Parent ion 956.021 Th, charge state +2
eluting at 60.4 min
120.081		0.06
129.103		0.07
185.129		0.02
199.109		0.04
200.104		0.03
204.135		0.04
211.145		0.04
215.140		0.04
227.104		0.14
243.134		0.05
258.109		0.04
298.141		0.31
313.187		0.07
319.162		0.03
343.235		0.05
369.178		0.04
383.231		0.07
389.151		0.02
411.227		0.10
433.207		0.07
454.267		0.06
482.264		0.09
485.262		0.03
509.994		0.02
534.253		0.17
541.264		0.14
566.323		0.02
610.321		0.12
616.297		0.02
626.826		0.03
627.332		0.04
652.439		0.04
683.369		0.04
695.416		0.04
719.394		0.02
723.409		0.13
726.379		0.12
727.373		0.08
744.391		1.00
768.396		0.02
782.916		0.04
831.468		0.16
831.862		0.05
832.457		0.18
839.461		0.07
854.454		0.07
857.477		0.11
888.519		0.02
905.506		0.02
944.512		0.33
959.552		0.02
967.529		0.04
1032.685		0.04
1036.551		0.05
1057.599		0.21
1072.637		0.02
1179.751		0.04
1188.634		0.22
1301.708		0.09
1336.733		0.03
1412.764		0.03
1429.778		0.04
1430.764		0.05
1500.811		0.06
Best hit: PEALAQLMLSIPLTNDGK
Match probability: 0.99
Modifications: none
Chemical formula: C84H143N21O27S
Monoisotopic mass: 1910.0183 Da
Intensity explained: 78%
Cleavages seen: 14 of 17
Source protein: DCC-interacting protein 13-beta (APPL2, Q8NEU8)
Location: 622-639
Order not fixed by the main ion series: P1-E2, P12-L13, G17-K18
Explained peaks: 204.135 y2, 319.162 y3, 433.207 y4, 534.253 y5, 744.391 y7, 857.477 y8, 944.512 y9, 1057.599 y10, 1188.634 y11, 1301.708 y12, 1429.778 y13, 1500.811 y14, 227.104 b2, 298.141 b3, 411.227 b4, 482.264 b5, 610.321 b6, 723.409 b7, 854.454 b8, 967.529 b9, 129.103 y1-18, 726.379 y7-18, 727.373 y7-17, 839.461 y8-18, 1412.764 y13-17, 1036.551 b10-18, 199.109 a2, 383.231 a4, 454.267 a5, 695.416 a7, 185.129 internal AL, 200.104 internal AQ, 211.145 internal IP, 215.140 internal LT, 313.187 internal LAQ, 541.264 internal PLTND

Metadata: Sample organism: Homo sapiens. Fragmentation: HCD.